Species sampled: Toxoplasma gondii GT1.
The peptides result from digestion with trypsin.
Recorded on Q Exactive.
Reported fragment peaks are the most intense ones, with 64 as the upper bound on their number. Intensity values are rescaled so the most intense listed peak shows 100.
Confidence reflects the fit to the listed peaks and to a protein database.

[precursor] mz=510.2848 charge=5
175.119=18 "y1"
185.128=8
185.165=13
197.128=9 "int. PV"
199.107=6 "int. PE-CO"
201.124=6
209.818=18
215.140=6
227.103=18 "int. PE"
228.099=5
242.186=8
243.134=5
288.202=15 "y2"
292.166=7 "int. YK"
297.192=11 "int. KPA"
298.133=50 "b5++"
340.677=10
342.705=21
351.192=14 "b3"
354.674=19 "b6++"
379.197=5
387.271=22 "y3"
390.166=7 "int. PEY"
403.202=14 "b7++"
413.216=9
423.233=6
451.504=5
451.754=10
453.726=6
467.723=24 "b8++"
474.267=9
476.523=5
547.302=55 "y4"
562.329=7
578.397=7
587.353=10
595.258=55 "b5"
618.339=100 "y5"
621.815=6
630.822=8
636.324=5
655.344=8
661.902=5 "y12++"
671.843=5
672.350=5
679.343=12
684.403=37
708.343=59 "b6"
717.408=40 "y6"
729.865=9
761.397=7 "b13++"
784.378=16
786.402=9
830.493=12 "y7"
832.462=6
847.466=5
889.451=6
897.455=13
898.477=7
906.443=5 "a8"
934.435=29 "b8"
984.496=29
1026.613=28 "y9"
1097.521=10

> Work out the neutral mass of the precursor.
A neutral mass of 2546.388 Da follows from (m/z − 1.00728) × 5.

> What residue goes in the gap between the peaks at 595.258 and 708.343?
Between the peaks lies a gap of 113.085, matching leucine or isoleucine (L/I), for which the residue mass is 113.084.

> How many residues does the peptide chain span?
Number of residues: 22.

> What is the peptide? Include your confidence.
- RGHEDLPEYKPAKPVLVAC[Carbamidomethyl]VLR: 0.99

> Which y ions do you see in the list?
y1, y2, y3, y4, y5, y6, y7, y9 and y12.

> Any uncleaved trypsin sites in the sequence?
Missed cleavages: 1; C-terminal to R1.

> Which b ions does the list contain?
b3, b5, b6, b7, b8 and b13.